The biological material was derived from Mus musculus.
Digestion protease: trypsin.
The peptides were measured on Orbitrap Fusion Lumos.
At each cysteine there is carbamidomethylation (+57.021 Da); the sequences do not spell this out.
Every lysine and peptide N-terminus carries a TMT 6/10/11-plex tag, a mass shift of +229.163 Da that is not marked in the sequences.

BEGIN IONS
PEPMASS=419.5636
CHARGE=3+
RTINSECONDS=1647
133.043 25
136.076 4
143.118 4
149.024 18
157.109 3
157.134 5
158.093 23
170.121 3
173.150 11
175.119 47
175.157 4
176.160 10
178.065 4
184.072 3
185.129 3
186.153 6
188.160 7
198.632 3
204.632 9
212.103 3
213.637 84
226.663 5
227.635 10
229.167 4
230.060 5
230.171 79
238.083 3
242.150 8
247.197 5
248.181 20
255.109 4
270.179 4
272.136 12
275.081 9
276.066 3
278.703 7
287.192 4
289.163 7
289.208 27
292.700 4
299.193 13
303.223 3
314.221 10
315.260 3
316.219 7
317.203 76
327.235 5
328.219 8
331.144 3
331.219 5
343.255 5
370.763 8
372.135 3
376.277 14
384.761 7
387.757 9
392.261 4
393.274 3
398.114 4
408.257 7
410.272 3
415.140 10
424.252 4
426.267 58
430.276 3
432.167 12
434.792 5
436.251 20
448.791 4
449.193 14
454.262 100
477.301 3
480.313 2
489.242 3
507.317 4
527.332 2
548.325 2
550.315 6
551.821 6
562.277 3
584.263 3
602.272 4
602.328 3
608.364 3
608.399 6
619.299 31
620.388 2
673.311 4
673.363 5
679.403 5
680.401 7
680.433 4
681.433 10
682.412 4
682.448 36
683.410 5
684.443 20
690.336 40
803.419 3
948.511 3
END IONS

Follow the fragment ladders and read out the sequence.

For the precursor at m/z 419.5636 in charge state 3+, the neutral mass is 1255.669 Da.

Stepping through the y ions from the C-terminus, beginning from water plus a proton (19.018):
y1 175.119: +156.101 = R
y2 289.163: +114.044 = N
y3 449.193: +160.030 = C(+57.02)
y4 562.277: +113.084 = L/I
y5 619.299: +57.022 = G
y6 690.336: +71.037 = A
y7 803.419: +113.083 = L/I
End of the y ladder to MH+: 453.26 = possibly H + S, after taking off the terminal +229.16

b series, read from the N-terminus, beginning at a proton (1.007):
b1 317.203: +316.196 = S with the terminal +229.16
b2 454.262: +137.059 = H

The sequence assigned to this spectrum is SHIAGLCNR, and its computed mass is 1255.666 Da. These steps cannot tell L from I.

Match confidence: 99%
Peak labels: 175.119 y1, 289.163 y2, 449.193 y3, 562.277 y4, 619.299 y5, 690.336 y6, 803.419 y7, 317.203 b1, 454.262 b2, 227.635 b2^2, 157.109 y1-H2O, 158.093 y1-NH3, 272.136 y2-NH3, 432.167 y3-NH3, 602.272 y5-NH3, 673.311 y6-NH3, 436.251 b2-H2O, 289.208 a1, 426.267 a2, 157.134 internal-IA-CO, 185.129 internal-IA, 242.150 internal-IAG, 275.081 internal-CN, 331.144 internal-GLC, 133.043 Imm-C(cam), 230.171 cleaved tag